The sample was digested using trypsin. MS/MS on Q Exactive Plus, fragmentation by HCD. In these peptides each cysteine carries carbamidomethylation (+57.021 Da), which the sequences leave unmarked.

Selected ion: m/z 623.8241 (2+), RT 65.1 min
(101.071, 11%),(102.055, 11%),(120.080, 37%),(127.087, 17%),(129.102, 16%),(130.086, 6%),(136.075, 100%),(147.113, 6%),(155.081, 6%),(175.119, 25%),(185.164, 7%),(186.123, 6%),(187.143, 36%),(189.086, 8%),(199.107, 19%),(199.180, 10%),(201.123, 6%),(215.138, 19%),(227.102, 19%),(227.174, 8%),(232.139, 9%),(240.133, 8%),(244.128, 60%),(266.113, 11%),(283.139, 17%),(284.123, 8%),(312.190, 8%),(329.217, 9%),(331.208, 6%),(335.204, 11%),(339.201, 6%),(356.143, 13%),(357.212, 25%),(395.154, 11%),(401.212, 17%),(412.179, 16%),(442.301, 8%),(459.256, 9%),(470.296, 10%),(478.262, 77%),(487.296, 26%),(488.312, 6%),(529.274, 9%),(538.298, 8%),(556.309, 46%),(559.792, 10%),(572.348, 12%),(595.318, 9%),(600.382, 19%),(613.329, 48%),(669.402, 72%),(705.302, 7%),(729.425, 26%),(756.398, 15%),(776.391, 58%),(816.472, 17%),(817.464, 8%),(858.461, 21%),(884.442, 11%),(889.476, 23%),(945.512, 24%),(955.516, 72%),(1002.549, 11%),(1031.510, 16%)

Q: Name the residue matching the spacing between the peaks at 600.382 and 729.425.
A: gap=129.043; residue=glutamate (E); residue mass=129.043

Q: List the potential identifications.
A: GAYPEELGVVGR
Match confidence: very high
Other contenders: none close

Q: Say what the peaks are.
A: 101.071: a2; 102.055: immonium E; 136.075: immonium Y; 175.119: y1; 232.139: y2; 331.208: y3; 356.143: int(PEE); 478.262: y9²⁺; 487.296: y5; 559.792: y10²⁺; 595.318: y11²⁺; 600.382: y6; 729.425: y7; 858.461: y8; 955.516: y9

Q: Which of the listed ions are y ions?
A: y1, y2, y3, y5, y6, y7, y8, y9, y10 and y11.

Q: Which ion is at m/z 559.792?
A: m/z 559.792 is labelled y10²⁺, which refers to the last 10 residues (YPEELGVVGR), charge 2+.

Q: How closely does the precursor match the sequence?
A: The calculated m/z comes out at 623.8250, for an error of -1.4 ppm.